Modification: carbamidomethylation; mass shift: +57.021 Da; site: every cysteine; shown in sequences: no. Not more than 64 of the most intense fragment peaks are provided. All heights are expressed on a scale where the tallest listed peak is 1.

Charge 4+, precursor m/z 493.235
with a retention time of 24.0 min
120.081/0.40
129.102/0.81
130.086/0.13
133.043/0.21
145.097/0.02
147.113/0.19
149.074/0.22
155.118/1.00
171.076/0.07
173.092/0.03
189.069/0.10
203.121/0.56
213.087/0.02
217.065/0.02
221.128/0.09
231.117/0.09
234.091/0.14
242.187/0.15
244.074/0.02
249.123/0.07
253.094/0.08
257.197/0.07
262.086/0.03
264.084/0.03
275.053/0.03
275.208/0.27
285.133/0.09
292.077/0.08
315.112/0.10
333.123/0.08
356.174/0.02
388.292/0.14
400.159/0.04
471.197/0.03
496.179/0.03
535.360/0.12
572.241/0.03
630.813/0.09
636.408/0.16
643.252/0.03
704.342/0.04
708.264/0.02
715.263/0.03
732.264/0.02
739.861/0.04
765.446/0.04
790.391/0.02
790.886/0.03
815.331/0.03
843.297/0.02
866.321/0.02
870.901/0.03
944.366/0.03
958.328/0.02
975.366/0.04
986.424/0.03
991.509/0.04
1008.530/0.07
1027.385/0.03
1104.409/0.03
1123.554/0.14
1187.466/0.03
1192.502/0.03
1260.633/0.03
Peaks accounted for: 147.11 y1 +K; 275.21 y2 +K; 388.29 y3 +L; 535.36 y4 +F; 636.41 y5 +T; 765.45 y6 +E; 1008.53 y8 +NE; 1123.55 y9 +D; 1260.63 y10 +H; 630.81 y10++; 704.34 y11++ +F; 739.86 y12++ +A; 790.39 y13++ +T; 231.12 b2 +VM; 129.10 y1-H2O; 130.09 y1-NH3; 257.20 y2-H2O; 991.51 y8-NH3; 944.37 b8-H2O; 1187.47 b10-H2O; 203.12 a2; 315.11 internal-CTA-H2O; 333.12 internal-CTA; 356.17 internal-AFH; 400.16 internal-FHD; 471.20 internal-AFHD; 496.18 internal-HDNE; 120.08 F immonium; 133.04 C(cam) immonium; 790.89 y13++ iso1
Peptide matches:
1) VMCTAFHDNEETFLKK (confidence 99%)
Chemical formula: C86H132N22O27S2
Monoisotopic mass: 1968.9074 Da
Source protein: Albumin (ALB, P02768)
Position in protein: 146-161
Species: Homo sapiens
Peptide ends: one end was not made by the enzyme
Order not shown by the fragments: V1-M2, N9-E10

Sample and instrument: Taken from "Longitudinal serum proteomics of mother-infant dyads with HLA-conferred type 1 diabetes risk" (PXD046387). The sample was taken from Homo sapiens. The sample: material: serum; clinical group: HLA-conferred type 1 diabetes risk. The proteins had been digested by trypsin. The instrument was Q Exactive HF, and the fragmentation method was HCD.